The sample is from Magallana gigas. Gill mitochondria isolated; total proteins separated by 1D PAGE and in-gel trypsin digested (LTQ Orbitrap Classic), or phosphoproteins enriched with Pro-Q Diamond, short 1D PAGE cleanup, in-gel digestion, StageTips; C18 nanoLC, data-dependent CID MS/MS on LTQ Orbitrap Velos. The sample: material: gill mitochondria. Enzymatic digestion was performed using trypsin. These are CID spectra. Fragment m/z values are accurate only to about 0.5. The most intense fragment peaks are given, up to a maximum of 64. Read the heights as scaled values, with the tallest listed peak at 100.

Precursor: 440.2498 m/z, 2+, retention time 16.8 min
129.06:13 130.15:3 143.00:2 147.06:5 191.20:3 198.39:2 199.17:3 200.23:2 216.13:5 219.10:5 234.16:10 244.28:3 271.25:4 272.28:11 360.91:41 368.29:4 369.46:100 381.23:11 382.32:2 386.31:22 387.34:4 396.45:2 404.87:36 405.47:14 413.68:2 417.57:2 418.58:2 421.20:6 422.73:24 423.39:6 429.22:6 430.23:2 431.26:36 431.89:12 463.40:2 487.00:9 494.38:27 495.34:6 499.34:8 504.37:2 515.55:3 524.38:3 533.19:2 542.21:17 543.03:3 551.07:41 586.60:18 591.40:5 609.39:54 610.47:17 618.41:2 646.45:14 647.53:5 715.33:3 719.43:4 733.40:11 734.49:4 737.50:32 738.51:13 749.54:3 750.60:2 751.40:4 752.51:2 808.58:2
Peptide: AAKDIFSK (99%)
PTMs: none; Chemical formula: C40H66N10O12; Calculated monoisotopic mass: 878.4862 Da; Precursor mass error: -1.3 ppm; Matched intensity: 61%; Backbone bonds with an ion: 7 of 7; Order not shown by the fragments: none
Labelled peaks:
- b2, 143.00
- y1, 147.06
- y2-H2O, 216.13
- y2, 234.16
- b3, 271.25
- b4-H2O, 368.29
- y6 2+, 369.46
- y3, 381.23
- y3 M+1, 382.32
- b4, 386.31
- b4 M+1, 387.34
- y7 2+, 404.87
- prec-H2O 2+, 431.26
- y4, 494.38
- y4 M+1, 495.34
- b5, 499.34
- y5-H2O, 591.40
- y5, 609.39
- y5 M+1, 610.47
- b6, 646.45
- b6 M+1, 647.53
- y6-H2O, 719.43
- b7, 733.40
- b7 M+1, 734.49
- y6, 737.50
- y6 M+1, 738.51